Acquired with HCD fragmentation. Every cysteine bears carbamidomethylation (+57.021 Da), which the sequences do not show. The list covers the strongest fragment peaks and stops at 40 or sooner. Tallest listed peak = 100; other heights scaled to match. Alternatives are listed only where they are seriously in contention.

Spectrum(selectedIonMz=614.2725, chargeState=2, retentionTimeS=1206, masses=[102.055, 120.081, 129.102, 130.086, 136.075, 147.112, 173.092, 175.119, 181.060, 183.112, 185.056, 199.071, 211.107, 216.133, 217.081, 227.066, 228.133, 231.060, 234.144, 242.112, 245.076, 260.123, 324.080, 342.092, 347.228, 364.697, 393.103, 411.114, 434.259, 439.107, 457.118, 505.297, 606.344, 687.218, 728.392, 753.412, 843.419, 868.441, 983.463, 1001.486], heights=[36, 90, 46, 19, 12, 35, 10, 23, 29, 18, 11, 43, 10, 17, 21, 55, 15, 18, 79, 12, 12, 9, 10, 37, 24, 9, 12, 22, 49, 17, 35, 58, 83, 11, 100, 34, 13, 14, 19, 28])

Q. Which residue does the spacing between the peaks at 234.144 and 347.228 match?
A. A difference of 113.084 is observed; it matches leucine or isoleucine (L/I), residue mass 113.084.

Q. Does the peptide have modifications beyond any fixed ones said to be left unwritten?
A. No, there is none to report.

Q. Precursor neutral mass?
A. Applying (m/z − 1.00728) × 2 yields 1226.530 Da.

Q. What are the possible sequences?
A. EDDDFTASLSK [99%]

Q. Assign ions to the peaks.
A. a1 at 102.055 | Imm-F at 120.081 | y1-H2O at 129.102 | y1-NH3 at 130.086 | y1 at 147.112 | int. TA at 173.092 | y2-H2O at 216.133 | a2 at 217.081 | b2-H2O at 227.066 | int. DD at 231.060 | y2 at 234.144 | int. TAS-H2O at 242.112 | b2 at 245.076 | int. TAS at 260.123 | b3-H2O at 342.092 | y3 at 347.228 | y4 at 434.259 | b4-H2O at 457.118 | y5 at 505.297 | y6 at 606.344 | y7 at 753.412 | y8 at 868.441 | y9 at 983.463

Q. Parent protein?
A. Voltage-dependent calcium channel subunit alpha-2/delta-1 (CACNA2D1, P54289), residues 961 to 971.

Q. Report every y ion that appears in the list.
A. y1, y2, y3, y4, y5, y6, y7, y8 and y9.

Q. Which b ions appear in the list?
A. b2.

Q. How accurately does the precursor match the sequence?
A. m/z calculated: 614.2724. Resulting error: +0.1 ppm.